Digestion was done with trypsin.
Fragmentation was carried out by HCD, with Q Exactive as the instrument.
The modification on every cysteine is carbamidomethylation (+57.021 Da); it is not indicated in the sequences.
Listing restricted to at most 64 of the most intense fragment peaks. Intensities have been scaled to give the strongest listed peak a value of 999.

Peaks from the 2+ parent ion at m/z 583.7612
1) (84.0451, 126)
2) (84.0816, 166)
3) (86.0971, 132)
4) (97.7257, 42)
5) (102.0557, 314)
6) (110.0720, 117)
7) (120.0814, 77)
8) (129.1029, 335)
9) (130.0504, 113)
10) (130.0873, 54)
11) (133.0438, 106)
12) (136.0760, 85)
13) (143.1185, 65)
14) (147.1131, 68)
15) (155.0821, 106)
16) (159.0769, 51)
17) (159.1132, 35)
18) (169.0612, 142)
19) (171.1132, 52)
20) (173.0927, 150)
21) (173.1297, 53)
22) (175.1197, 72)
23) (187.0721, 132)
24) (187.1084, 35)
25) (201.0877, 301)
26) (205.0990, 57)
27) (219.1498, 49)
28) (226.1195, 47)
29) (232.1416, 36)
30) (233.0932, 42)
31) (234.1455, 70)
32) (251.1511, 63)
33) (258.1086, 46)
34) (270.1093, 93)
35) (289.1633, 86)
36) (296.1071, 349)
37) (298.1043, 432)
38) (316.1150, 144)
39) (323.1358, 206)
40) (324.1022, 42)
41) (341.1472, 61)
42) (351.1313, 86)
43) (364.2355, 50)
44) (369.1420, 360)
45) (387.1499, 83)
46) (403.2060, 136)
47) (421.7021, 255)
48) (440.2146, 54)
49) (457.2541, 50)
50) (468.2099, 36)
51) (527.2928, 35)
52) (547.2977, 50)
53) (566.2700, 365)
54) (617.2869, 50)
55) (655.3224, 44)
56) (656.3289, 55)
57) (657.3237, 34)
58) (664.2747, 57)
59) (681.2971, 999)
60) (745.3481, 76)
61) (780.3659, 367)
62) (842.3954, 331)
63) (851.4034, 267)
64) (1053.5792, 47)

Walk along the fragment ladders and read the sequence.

The precursor's neutral mass is 1165.508 Da, given m/z 583.7612 and charge 2+.

Take water plus a proton (19.018) as the start and read the y series from the C-terminus:
y1 175.1197: +156.1019 = R
y2 232.1416: +57.0219 = G
y3 289.1633: +57.0217 = G
y4 403.2060: +114.0427 = N
y5 566.2700: +163.0640 = Y
y6 681.2971: +115.0271 = D
y7 780.3659: +99.0688 = V
y8 851.4034: +71.0375 = A
Gap from the last y ion to MH+: 315.11 = maybe E + W; order not shown

b-ion ladder, read starting at the N-terminus, from a single proton (1.007):
b(n) 187.0721: +186.0648 = maybe W, or A + D, or E + G; order not shown
b(n) 316.1150: +129.0429 = E
b(n) 387.1499: +71.0349 = A

Putting the steps together: {186.0648}EAVDYNGGR. This is not a full sequence.

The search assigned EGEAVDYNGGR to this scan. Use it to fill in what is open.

The gap of 186.0648 is EG, calculated 186.064.
The whole peptide comes to 1165.500 Da, against 1165.508 measured.

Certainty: 99%
Marked peaks:
175.1197	y1
232.1416	y2
289.1633	y3
403.2060	y4
566.2700	y5
681.2971	y6
780.3659	y7
851.4034	y8
187.0721	b2
316.1150	b3
387.1499	b4
664.2747	y6-NH3
169.0612	b2-H2O
298.1043	b3-H2O
369.1420	b4-H2O
468.2099	b5-H2O
102.0557	a1
159.0769	a2
143.1185	internal-AV-CO
171.1132	internal-AV
173.0927	internal-EA-CO
201.0877	internal-EA
258.1086	internal-GEA
84.0451	Imm-E-H2O
136.0760	Imm-Y